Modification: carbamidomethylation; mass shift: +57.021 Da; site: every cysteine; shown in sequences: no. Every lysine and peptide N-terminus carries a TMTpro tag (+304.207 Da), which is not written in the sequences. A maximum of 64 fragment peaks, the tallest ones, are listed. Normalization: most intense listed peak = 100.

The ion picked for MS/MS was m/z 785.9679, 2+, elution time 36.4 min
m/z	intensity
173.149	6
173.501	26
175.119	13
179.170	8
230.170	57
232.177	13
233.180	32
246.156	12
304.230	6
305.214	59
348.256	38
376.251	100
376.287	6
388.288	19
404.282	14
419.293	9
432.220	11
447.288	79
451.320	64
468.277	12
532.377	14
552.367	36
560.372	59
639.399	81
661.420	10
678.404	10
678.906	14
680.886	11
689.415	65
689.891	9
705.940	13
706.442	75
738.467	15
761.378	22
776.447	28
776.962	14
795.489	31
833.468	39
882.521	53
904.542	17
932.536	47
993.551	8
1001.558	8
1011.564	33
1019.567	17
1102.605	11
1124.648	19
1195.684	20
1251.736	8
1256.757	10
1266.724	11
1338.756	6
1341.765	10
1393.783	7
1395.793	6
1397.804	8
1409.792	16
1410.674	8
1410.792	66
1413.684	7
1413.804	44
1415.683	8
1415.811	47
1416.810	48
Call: AALESGVSTK [near certain, 99%]
Mods: only the fixed ones | Elemental formula: C56[13C]14H121N13[15N]4O22 | Calculated monoisotopic mass: 1569.9223 Da | Error: -0.7 ppm | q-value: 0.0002 | Protein's organism: Rattus norvegicus | Precursor neutral mass: 1569.921 Da | Order not shown by the fragments: none
Annotated peaks: 376.251 b1+, 639.399 y3+, 447.288 b2+, 689.415 b4+, 451.320 y1+, 305.214 tag ion, 560.372 b3+, 882.521 y6+, 932.536 b7+, 833.468 b6+, 348.256 a1+, 552.367 y2+, 1011.564 y7+, 795.489 y5+, 776.447 b5+, 1195.684 y9+, 1124.648 y8+, 904.542 a7+, 1019.567 b8+, 738.467 y4+, 776.962 precursor-H2O++, 532.377 a3+, 1102.605 b9-H2O+, 661.420 a4+, 419.293 a2+, 1001.558 b8-H2O+, 993.551 y7-H2O+

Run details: The sample was obtained from Rattus norvegicus. enzyme=trypsin. Mass spectrometer: Orbitrap Fusion. Fragmentation method: HCD.